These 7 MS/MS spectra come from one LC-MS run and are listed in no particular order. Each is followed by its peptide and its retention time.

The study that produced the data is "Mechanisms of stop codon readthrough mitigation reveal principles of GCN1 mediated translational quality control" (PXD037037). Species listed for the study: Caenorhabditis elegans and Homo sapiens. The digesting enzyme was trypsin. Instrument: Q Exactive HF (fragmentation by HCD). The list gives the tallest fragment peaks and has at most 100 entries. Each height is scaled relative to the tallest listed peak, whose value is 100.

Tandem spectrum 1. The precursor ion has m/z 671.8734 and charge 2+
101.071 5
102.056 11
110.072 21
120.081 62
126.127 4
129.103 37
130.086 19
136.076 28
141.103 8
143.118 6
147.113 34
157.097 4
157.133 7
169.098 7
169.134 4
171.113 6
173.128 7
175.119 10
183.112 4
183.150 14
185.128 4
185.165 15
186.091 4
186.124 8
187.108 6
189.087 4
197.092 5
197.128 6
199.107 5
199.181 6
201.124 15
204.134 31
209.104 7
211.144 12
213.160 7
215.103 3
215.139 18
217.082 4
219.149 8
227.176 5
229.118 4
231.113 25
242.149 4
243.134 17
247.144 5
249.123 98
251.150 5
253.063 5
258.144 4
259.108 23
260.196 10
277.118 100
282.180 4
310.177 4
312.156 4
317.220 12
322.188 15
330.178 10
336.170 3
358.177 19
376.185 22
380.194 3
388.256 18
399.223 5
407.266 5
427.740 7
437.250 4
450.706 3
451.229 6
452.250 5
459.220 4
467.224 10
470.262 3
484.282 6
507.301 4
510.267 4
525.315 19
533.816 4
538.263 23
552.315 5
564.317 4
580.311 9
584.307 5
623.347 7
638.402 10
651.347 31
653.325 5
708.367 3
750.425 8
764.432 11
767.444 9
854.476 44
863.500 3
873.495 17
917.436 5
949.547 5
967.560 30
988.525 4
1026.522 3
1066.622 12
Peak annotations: 277.118 b2, 249.123 a2, 120.081 immonium F, 854.476 y8, 129.103 y1-H2O, 147.113 y1, 204.134 y2, 967.560 y9, 259.108 b2-H2O, 376.185 b3, 110.072 immonium H, 358.177 b3-H2O, 525.315 y5, 130.086 y1-NH3, 215.139 EL-CO internal, 388.256 y4, 243.134 EL internal, 201.124 LS internal, 185.165 VL-CO internal, 322.188 LHA internal, 1066.622 y10, 317.220 y3, 102.056 a1, 467.224 SELH internal, 638.402 y6, 767.444 y7, 186.124 y2-H2O, 750.425 y7-NH3, 219.149 FV-CO internal, 213.160 VL internal, 173.128 LS-CO internal, 209.104 HA internal, 427.740 y8++, 157.133 AI-CO internal, 187.108 y2-NH3, 143.118 IG-CO internal, 484.282 y9++, 451.229 ELHA internal, 171.113 IG internal, 247.144 FV internal, 251.150 LH internal, 949.547 y9-H2O, 217.082 SE internal, 183.112 LS-H2O internal, 242.149 AIG internal, 189.087 SE-CO internal, 533.816 y10++, 185.128 AI internal, 380.194 ELH internal, 1026.522 b9
Possible sequences: {"EFVLSELHAIGK": "high"}
Retention time: 119.6 min

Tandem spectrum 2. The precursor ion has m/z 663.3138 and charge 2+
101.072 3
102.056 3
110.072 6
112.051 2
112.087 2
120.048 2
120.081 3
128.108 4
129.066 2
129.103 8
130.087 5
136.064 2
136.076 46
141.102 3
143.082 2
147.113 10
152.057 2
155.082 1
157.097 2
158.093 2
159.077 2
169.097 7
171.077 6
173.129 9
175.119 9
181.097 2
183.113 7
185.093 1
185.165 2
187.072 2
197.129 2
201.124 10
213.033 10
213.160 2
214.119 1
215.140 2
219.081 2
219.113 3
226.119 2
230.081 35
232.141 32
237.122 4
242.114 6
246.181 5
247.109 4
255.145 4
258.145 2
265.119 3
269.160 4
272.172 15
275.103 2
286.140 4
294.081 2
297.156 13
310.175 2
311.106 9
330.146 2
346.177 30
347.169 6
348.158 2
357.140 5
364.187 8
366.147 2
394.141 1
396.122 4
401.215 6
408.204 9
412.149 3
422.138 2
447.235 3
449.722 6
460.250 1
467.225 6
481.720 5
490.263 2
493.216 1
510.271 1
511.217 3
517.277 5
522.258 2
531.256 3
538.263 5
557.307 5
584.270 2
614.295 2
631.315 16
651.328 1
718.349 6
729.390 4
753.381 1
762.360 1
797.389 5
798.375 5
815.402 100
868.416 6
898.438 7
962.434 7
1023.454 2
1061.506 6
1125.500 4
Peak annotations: 815.402 y8, 136.076 immonium Y, 232.141 y2, 346.177 b3-H2O, 631.315 y6, 201.124 b2, 173.129 a2, 175.119 y1, 408.204 y8++, 311.106 YM(ox) internal, 364.187 b3, 898.438 y9-CH4SO, 183.113 b2-H2O, 962.434 y9, 1061.506 y10-CH4SO, 718.349 y7, 347.169 y3, 449.722 y9-CH4SO++, 481.720 y9++, 517.277 y5, 797.389 y8-H2O, 798.375 y8-NH3, 247.109 TY-H2O internal, 237.122 TY-CO internal, 1125.500 y10, 286.140 GID internal, 265.119 TY internal, 584.270 PSNGID internal, 158.093 y1-NH3, 112.087 immonium R-NH3, 614.295 y6-NH3, 157.097 PS-CO internal, 185.093 PS internal, 493.216 b4-H2O, 460.250 y4
Possible sequences: {"VTYM(ox)PSNGIDGR": "high"}
Retention time: 50.2 min

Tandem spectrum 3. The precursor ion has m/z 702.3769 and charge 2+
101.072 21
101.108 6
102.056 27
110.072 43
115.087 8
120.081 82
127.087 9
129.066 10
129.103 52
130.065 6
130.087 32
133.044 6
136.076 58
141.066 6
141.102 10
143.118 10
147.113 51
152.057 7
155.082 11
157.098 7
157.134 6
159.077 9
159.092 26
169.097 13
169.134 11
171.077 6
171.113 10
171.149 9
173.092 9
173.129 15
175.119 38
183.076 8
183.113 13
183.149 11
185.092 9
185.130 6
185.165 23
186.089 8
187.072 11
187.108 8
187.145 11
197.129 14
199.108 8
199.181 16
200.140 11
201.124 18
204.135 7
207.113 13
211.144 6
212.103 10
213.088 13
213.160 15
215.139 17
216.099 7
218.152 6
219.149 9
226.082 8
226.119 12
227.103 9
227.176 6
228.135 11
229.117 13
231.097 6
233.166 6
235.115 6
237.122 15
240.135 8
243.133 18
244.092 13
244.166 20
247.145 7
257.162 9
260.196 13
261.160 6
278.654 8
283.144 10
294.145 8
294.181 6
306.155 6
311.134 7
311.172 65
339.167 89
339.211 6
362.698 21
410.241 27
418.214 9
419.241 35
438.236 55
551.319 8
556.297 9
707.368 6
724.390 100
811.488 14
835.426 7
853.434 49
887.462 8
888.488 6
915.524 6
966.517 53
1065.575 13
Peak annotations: 724.390 y6, 339.167 b3, 120.081 immonium F, 311.172 a3, 438.236 b4, 966.517 y8, 853.434 y7, 110.072 immonium H, 175.119 y1, 419.241 y3, 410.241 a4, 102.056 immonium E, 185.165 IV-CO internal, 101.072 immonium Q, 362.698 y6++, 243.133 IE internal, 215.139 IE-CO internal, 213.160 IV internal, 169.097 PA internal, 200.140 NI-CO internal, 228.135 NI internal, 141.102 PA-CO internal, 418.214 y7-H2O++, 556.297 y4, 227.103 EP internal, 199.108 EP-CO internal, 551.319 b5, 226.082 b2, 835.426 y7-H2O, 306.155 PAH internal, 707.368 y6-NH3
Possible sequences: {"(pyro)-QNIVIEPAHPFR": "high"}
Retention time: 113.3 min

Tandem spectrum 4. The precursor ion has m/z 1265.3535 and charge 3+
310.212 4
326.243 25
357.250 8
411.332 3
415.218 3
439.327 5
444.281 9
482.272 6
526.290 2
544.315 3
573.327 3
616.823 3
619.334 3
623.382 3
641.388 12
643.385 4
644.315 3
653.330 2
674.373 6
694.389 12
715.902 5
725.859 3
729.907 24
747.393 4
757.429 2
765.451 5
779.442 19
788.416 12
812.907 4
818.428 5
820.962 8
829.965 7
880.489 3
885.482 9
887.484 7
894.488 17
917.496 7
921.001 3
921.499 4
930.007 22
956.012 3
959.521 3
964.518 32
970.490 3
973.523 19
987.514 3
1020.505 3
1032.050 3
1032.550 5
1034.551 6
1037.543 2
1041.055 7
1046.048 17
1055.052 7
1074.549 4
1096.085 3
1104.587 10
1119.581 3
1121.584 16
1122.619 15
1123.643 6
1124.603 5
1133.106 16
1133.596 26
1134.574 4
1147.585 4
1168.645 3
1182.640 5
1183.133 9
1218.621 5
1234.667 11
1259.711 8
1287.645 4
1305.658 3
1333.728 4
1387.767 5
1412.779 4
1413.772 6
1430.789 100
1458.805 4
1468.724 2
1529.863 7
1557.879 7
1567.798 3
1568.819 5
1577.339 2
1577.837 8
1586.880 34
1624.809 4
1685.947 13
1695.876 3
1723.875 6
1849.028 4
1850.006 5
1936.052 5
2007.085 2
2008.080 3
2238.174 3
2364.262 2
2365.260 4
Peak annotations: 1430.789 y13, 1586.880 y15, 964.518 b18-H2O++, 326.243 b3, 729.907 b13++, 930.007 b17++, 779.442 b14++, 973.523 b18++, 1046.048 b19-H2O++, 894.488 b16++, 1121.584 y10, 1133.106 b21++, 1685.947 y16, 788.416 y7, 694.389 b12++, 641.388 b6, 1234.667 y11, 1104.587 b20++, 885.482 b16-H2O++, 1183.133 b22++ M+1, 444.281 y4, 357.250 y3, 820.962 b15-H2O++, 1259.711 b11, 1577.837 y29++ M+1, 1529.863 y14, 887.484 y8, 1055.052 b19++, 1557.879 b14, 829.965 b15++, 674.373 y6, 1034.551 y9, 1413.772 y13-NH3, 482.272 DPRI internal, 1182.640 b22++, 1936.052 y18, 1387.767 b12, 439.327 b4, 715.902 y13++, 1568.819 y29-NH3++, 1412.779 y13-H2O, 1849.028 y17, 643.385 PVISFV internal, 310.212 PVI internal, 1458.805 b13, 2365.260 b22 M+1, 1333.728 y12, 921.499 b17-NH3++, 747.393 PRIDHQ internal, 415.218 VISD internal, 2008.080 y19 M+1, 544.315 PVISF internal, 921.001 b17-H2O++, 619.334 PRIDH internal, 623.382 b6-H2O, 411.332 a4, 1096.085 b20-NH3++, 573.327 y5, 959.521 y18-H2O++, 1577.339 y29++, 2007.085 y19, 2364.262 b22
Possible sequences: {"LLVISDPRIDHQAVTEASYVGVPVISFVNTESPLK": "high"}
Retention time: 142.5 min

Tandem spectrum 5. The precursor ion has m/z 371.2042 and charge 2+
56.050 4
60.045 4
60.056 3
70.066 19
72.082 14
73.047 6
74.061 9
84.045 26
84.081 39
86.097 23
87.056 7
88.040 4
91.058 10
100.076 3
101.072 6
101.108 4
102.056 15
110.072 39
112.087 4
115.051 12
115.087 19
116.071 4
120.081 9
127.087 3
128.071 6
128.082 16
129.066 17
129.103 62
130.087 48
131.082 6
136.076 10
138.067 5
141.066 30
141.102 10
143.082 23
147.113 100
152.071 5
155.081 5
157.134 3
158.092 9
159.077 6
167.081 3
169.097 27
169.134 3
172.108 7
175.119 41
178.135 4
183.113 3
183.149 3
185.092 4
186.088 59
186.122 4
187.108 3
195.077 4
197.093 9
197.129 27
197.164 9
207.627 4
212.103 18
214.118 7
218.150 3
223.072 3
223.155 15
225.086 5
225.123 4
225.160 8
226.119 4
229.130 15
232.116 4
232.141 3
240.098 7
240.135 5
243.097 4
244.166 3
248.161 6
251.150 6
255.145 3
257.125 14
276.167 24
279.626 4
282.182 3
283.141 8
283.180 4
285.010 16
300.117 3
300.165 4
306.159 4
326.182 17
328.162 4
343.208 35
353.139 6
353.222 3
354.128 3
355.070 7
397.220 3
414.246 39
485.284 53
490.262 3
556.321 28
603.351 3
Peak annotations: 186.088 b3, 485.284 y5, 175.119 y1, 414.246 y4, 343.208 y3, 556.321 y6, 70.066 immonium P, 326.182 y3-NH3, 229.130 y2-NH3, 257.125 b4, 115.051 b2, 158.092 a3, 214.118 AAA internal, 87.056 a2, 240.135 AAP internal, 300.165 a5, 112.087 immonium R-NH3, 328.162 b5, 207.627 y4++, 397.220 y4-NH3
Possible sequences: {"GGAAAAPAR": "high"}
Retention time: 10.3 min

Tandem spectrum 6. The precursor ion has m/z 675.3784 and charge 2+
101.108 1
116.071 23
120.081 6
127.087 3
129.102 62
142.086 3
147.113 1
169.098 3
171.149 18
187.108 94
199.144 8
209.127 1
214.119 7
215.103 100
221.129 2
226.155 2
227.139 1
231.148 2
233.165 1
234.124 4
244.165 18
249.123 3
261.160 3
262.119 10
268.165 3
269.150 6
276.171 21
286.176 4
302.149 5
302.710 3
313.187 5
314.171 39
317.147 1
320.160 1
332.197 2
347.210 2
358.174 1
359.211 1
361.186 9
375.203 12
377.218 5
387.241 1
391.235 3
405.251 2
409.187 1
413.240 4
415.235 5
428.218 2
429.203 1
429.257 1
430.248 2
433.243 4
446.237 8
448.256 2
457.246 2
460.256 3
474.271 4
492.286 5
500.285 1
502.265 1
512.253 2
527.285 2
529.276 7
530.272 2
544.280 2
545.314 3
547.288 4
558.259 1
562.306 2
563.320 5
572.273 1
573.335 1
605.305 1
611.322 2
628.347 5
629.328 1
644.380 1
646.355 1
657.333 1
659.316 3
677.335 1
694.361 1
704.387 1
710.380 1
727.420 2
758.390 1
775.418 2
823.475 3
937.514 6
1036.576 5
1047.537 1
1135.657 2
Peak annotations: 215.103 b2, 187.108 a2, 314.171 b3, 116.071 y1, 276.171 FK internal, 244.165 y2, 171.149 VV-CO internal, 375.203 NFL internal, 262.119 NF internal, 361.186 VNF internal, 199.144 VV internal, 446.237 NFLA internal, 214.119 VN internal, 937.514 y8, 120.081 immonium F, 1036.576 y9, 313.187 VVN internal, 302.149 ATF-H2O internal, 563.320 y5, 492.286 y4, 377.218 TFK internal, 234.124 NF-CO internal, 413.240 b4, 433.243 FLAT internal, 474.271 y4-H2O, 286.176 a3, 261.160 FL internal, 823.475 y7, 460.256 y8-H2O++, 545.314 y5-H2O, 391.235 y3, 249.123 TF internal, 448.256 ATFK internal, 1135.657 y10, 332.197 FLA internal, 221.129 TF-CO internal, 226.155 y2-H2O, 527.285 b5, 320.160 ATF internal, 657.333 b6-NH3, 227.139 y2-NH3, 359.211 TFK-H2O internal, 233.165 FL-CO internal, 101.108 immonium K
Possible sequences: {"DVVVNFLATFKP": "high"}
Retention time: 143.3 min

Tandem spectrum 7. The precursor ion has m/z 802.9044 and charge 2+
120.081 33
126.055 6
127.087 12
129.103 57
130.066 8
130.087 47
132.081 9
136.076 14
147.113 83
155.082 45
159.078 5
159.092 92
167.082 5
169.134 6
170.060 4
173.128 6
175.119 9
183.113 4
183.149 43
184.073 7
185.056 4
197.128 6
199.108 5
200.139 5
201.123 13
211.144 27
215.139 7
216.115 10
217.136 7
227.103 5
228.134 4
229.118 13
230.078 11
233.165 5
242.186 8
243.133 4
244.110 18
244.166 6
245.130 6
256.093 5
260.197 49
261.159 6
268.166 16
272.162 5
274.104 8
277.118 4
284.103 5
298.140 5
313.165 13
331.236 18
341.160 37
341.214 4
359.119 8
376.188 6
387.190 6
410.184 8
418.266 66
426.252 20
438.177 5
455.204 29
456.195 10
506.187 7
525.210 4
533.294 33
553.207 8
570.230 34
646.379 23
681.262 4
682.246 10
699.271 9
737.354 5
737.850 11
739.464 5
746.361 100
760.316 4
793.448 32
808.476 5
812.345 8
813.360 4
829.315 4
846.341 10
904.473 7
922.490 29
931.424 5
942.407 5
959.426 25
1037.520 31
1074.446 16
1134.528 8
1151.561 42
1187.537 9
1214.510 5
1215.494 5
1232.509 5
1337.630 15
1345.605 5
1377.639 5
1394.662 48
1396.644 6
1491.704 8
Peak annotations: 746.361 y13++, 159.092 immonium W, 147.113 y1, 418.266 y4, 129.103 y1-H2O, 260.197 y2, 1394.662 y12, 130.087 y1-NH3, 155.082 PG internal, 183.149 a2, 1151.561 y10, 341.160 PGW internal, 570.230 PGWND internal, 120.081 immonium F, 533.294 y5, 793.448 y7, 1037.520 y9, 455.204 PGWN internal, 922.490 y8, 211.144 b2, 959.426 b8, 646.379 y6, 331.236 y3, 244.110 GW internal, 268.166 b3, 1337.630 y11, 229.118 LD internal, 201.123 LD-CO internal, 127.087 PG-CO internal, 230.078 ND internal, 737.850 y13-NH3++, 216.115 GW-CO internal, 699.271 PGWNDE internal, 1187.537 b10, 359.119 NDE internal, 242.186 y2-H2O, 1491.704 y13, 1134.528 y10-NH3, 274.104 DSA internal, 904.473 y8-H2O, 506.187 NDEF internal, 387.190 LDSA internal, 376.188 FLD internal, 261.159 FL internal, 272.162 SAL internal, 159.078 SA internal, 737.354 y13-H2O++, 942.407 b8-NH3, 1377.639 y12-NH3, 256.093 DSA-H2O internal, 1345.605 b12, 233.165 FL-CO internal, 277.118 EF internal
Possible sequences: {"IPGWNDEFLDSALK": "high"}
Retention time: 141.8 min